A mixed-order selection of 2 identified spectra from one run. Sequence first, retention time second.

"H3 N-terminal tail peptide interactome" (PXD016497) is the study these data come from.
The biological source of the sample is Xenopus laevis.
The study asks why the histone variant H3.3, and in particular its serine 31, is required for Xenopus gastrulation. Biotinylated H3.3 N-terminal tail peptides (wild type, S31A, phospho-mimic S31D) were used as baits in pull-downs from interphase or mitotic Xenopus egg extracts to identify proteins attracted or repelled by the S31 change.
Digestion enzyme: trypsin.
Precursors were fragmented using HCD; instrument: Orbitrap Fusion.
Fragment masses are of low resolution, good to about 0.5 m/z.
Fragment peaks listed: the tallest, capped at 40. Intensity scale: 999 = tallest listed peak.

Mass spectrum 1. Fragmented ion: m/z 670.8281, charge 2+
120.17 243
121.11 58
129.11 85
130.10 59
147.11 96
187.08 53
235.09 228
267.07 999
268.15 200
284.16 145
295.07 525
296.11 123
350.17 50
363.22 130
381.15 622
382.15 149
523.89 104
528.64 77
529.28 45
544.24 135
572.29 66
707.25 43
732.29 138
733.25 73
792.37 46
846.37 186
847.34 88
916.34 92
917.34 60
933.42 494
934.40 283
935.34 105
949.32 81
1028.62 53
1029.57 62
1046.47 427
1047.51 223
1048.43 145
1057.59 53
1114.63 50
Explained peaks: a2 = 267.07; y3 = 381.15; b2 = 295.07; y8 = 933.42; y9 = 1046.47; y8+i = 934.40; y9+i = 1047.51; y7 = 846.37; y3+i = 382.15; y2 = 284.16; y6 = 732.29; y4 = 544.24; y3-H2O = 363.22; y9²⁺ = 523.89; y1 = 147.11; y8-NH3 = 916.34; y7+i = 847.34; y1-H2O = 129.11; y6+i = 733.25; y8-NH3+i = 917.34; b9 = 1057.59; y9-H2O = 1028.62
Shortlist:
#1 FFLSNGMYPHK [0.99]
Elution time: 49.1 minutes

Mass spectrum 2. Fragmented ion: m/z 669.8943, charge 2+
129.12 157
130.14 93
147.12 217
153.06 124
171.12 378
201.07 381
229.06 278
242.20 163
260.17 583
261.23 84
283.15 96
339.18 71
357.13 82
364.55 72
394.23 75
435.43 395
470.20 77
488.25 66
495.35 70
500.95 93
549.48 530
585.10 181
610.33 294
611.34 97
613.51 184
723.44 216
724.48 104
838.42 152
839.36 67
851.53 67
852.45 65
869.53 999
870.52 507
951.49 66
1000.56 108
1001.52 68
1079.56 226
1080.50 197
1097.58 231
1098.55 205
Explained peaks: y8 = 869.53; y2 = 260.17; y10²⁺ = 549.48; y8+i = 870.52; y8²⁺ = 435.43; b2 = 171.12; y10 = 1097.58; b11 = 1079.56; y1 = 147.12; b11+i = 1080.50; y12²⁺ = 613.51; y11²⁺ = 585.10; b3 or y2-H2O = 242.20; y1-H2O = 129.12; b2-H2O = 153.06; y9 = 1000.56; y9²⁺ = 500.95; y3-H2O = 357.13; b5 = 470.20; b4 = 339.18; y9+i = 1001.52; y4 = 488.25
Shortlist:
#1 IGAPMPGKVIDIK [0.99]
Elution time: 44.7 minutes